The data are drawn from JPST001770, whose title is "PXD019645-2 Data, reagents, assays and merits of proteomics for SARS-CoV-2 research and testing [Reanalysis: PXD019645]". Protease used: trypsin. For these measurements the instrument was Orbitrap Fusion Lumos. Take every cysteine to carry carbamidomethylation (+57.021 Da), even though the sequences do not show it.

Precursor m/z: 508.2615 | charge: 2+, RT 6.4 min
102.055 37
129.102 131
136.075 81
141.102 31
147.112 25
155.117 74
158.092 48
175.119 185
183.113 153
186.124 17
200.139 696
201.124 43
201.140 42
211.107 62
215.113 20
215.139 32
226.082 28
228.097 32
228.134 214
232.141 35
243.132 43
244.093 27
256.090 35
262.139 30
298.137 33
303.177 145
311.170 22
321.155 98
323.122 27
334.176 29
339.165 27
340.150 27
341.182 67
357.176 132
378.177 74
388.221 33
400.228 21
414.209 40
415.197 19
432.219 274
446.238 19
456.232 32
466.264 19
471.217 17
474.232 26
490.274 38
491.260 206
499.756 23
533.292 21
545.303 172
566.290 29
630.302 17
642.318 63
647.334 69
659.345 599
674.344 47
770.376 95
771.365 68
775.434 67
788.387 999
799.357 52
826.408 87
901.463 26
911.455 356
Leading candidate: NLENIEAGR (very high, 99%)
Mods: none | Cleavages seen: 8 of 8 | Neutral mass: 1014.508 Da | Residues whose order the peaks leave open: none
Marked peaks:
102.055 37 imm E
129.102 131 n/a
136.075 81 n/a
141.102 31 n/a
147.112 25 n/a
155.117 74 n/a
158.092 48 y(1)-17
175.119 185 y(1)
183.113 153 n/a
186.124 17 n/a
200.139 696 a(2)
201.124 43 n/a
201.140 42 a(2) 13C
211.107 62 b(2)-17
215.113 20 y(2)-17
215.139 32 int(LE-28)
226.082 28 int(EN-18)
228.097 32 n/a
228.134 214 b(2)
232.141 35 y(2)
243.132 43 int(LE)
244.093 27 int(EN)
256.090 35 n/a
262.139 30 n/a
298.137 33 n/a
303.177 145 y(3)
311.170 22 n/a
321.155 98 n/a
323.122 27 n/a
334.176 29 n/a
339.165 27 b(3)-18
340.150 27 b(3)-17
341.182 67 n/a
357.176 132 b(3)
378.177 74 n/a
388.221 33 n/a
400.228 21 n/a
414.209 40 y(4)-18
415.197 19 y(4)-17
432.219 274 y(4)
446.238 19 n/a
456.232 32 n/a
466.264 19 n/a
471.217 17 b(4)
474.232 26 n/a
490.274 38 n/a
491.260 206 n/a
499.756 23 n/a
533.292 21 n/a
545.303 172 y(5)
566.290 29 b(5)-18
630.302 17 n/a
642.318 63 y(6)-17
647.334 69 n/a
659.345 599 y(6)
674.344 47 n/a
770.376 95 y(7)-18
771.365 68 y(7)-17
775.434 67 n/a
788.387 999 y(7)
799.357 52 n/a
826.408 87 n/a
901.463 26 y(8)
911.455 356 n/a